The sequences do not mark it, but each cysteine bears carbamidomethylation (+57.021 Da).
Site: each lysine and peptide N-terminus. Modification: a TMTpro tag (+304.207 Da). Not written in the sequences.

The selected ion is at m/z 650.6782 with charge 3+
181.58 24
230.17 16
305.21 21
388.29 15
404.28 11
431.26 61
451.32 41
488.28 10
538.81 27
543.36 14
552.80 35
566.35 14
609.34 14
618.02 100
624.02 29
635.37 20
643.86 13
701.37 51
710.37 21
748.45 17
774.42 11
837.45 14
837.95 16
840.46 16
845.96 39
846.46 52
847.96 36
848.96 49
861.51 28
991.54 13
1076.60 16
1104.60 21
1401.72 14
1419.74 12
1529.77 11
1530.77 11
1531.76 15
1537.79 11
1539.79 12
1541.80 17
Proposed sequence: VRVSDNELS(+79.97)DK
ID confidence: 99%
Could also be: -
Mods: phosphorylation on S9
Molecular formula: C67[13C]14H139N18[15N]4O30P
Error: +0.6 ppm
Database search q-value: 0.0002
Precursor neutral mass: 1949.013 Da
Fragment annotation:
181.58 24 ?
230.17 16 ?
305.21 21 whole tag
388.29 15 ?
404.28 11 b1
431.26 61 b5^2
451.32 41 y1
488.28 10 b6^2
538.81 27 ?
543.36 14 b2-17
552.80 35 b7^2
566.35 14 y2
609.34 14 b8^2
618.02 100 parent-98^3
624.02 29 ?
635.37 20 y3-98
643.86 13 b9-98^2
701.37 51 b10-98^2
710.37 21 ?
748.45 17 y4-98
774.42 11 ?
837.45 14 ?
837.95 16 ?
840.46 16 ?
845.96 39 ?
846.46 52 ?
847.96 36 ?
848.96 49 ?
861.51 28 b5
991.54 13 y6-98
1076.60 16 a7
1104.60 21 b7
1401.72 14 b10-98
1419.74 12 ?
1529.77 11 ?
1530.77 11 ?
1531.76 15 ?
1537.79 11 ?
1539.79 12 ?
1541.80 17 ?

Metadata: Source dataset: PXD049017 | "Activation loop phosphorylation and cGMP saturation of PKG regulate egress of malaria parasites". Organism: Plasmodium falciparum 3D7. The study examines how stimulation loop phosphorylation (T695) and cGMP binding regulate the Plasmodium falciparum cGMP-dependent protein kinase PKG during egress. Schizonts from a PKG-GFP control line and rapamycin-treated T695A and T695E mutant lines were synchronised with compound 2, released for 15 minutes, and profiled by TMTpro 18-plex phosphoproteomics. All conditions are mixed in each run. Experimental condition: strain: 3D7; material: schizonts; treatment: compound 2 for 2 h then washout for 15 min; extract: phosphopeptides (SMOAC TiO2 and Fe-NTA), high pH reversed-phase fraction; tmt mix: PKG-GFP control, pkg T695A and pkg T695E lines (rapamycin treated), 3 biological x 2 technical replicates; fraction: 4. Proteolytic enzyme: trypsin. Data were collected with HCD fragmentation on Orbitrap Eclipse.